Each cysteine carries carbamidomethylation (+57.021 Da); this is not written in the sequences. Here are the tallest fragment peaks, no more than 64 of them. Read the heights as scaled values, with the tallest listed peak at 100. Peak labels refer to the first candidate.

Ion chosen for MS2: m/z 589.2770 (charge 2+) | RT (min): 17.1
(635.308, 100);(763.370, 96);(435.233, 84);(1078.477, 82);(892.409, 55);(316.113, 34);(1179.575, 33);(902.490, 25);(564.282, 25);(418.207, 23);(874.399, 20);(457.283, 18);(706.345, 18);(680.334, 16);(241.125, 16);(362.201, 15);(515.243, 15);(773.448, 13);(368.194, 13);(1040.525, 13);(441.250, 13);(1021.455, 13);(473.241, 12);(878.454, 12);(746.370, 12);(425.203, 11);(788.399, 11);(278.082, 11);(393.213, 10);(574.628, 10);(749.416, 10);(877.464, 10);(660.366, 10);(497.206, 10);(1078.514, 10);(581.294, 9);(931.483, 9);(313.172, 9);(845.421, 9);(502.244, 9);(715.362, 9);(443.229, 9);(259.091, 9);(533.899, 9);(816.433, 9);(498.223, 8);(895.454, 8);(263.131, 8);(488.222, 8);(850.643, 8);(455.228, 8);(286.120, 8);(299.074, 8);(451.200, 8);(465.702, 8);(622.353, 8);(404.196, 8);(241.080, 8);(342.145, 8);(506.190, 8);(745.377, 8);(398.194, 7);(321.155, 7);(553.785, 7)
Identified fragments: y5 at 635.308, y7 at 763.370, y3 at 435.233, y10 at 1078.477, y8 at 892.409, int GEE at 316.113, y4 at 564.282, y3-NH3 at 418.207, y8-H2O at 874.399, y6 at 706.345, y9 at 1021.455, int EE at 259.091, int EE-H2O at 241.080, y2-NH3 at 321.155
Leading candidate: VGEEGAAEPYR
Match probability: 99%
Other contenders: nothing close
Chemical formula: C50H76N14O19
Theoretical neutral mass: 1176.5411 Da
Backbone bonds with an ion: 8 of 10
Protein match: Phosphoenolpyruvate carboxylase (ppc, Q8X743)
Taxon: Escherichia coli
Termini: one end was not made by the enzyme
Residues whose order the peaks leave open: P9-R11

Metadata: Species listed for the study: Saccharomyces cerevisiae and Escherichia coli str. K-12 substr. W3110. Experimental condition: extract: newly synthesised protein eluate (amino acid-blocked streptavidin beads). Proteolytic enzyme: trypsin. Instrument = Bruker Daltonics timsTOF series.